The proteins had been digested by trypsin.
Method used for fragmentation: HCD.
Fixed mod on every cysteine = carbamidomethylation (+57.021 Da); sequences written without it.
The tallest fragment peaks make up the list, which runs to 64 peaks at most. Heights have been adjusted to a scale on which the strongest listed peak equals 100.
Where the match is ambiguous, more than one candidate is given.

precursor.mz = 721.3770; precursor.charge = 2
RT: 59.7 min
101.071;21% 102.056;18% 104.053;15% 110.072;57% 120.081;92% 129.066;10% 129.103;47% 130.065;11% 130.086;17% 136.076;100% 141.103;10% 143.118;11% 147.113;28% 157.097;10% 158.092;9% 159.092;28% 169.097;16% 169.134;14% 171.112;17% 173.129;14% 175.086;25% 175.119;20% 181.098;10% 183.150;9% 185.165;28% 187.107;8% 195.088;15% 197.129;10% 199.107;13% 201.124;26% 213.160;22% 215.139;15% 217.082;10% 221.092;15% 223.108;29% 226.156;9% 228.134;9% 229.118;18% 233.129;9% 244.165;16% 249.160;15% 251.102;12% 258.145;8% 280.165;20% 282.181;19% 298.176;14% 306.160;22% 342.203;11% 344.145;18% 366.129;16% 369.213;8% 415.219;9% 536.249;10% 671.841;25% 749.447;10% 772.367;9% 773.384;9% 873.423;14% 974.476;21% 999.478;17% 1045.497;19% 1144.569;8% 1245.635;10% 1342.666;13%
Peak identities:
immonium E 102.056
immonium M 104.053
immonium H 110.072
y1-NH3 158.092
a2 169.134
y1 175.119
b2 197.129
b3-H2O 280.165
b3 298.176
y2 306.160
int(PTVA) 369.213
y4 536.249
y12^2 671.841
y6 772.367
y7 873.423
y8 974.476
y9 1045.497
y10 1144.569
y11 1245.635
y12 1342.666
First choice: VPTVATTHVTEMR, probability 0.99
Molecular formula: C61H104N18O20S | Calculated mass: 1440.7395 Da | Error: -0.0 ppm | Share of listed intensity explained: 28% | Observed mass: 1440.739 Da | Peptide ends: one end was not made by the enzyme | Order taken from the database: H8-V9, T10-E11